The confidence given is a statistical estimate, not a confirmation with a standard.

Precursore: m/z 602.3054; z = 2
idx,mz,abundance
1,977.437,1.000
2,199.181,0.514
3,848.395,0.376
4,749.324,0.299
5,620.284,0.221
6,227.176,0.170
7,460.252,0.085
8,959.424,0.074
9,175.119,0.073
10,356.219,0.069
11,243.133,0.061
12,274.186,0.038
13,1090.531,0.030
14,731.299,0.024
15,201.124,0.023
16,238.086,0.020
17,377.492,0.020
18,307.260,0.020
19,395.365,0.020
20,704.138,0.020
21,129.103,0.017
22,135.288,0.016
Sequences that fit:
1. LIEVEC(+57.02)GEVR [0.99]
Calculated mass: 1202.5965 Da | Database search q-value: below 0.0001 | Protein's organism: Trichoplusia ni | Observed mass: 1202.596 Da | Stretches of unproven order: G7-E8
Annotated peaks:
y(1) 175.12
y(2) 274.19
y(4) 460.25
y(5) 620.28
y(6) 749.32
y(7) 848.40
y(8) 977.44
y(9) 1090.53
b(2) 227.18
b(3) 356.22
y(8)-H2O 959.42
a(2) 199.18
IE internal 243.13

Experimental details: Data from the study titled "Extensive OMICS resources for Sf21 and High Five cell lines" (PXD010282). The study covers Spodoptera frugiperda and Trichoplusia ni. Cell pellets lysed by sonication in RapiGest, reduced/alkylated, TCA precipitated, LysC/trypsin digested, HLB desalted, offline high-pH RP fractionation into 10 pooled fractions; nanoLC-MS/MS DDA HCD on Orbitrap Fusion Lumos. Experimental condition: strain: High Five; material: cells; extract: tryptic peptides, high pH reversed-phase prefractionated; method: MaxQuant Andromeda peak list, HCD FTMS. The digest was prepared with trypsin. Fragments with a clear isotope pattern were recalculated as singly charged ions.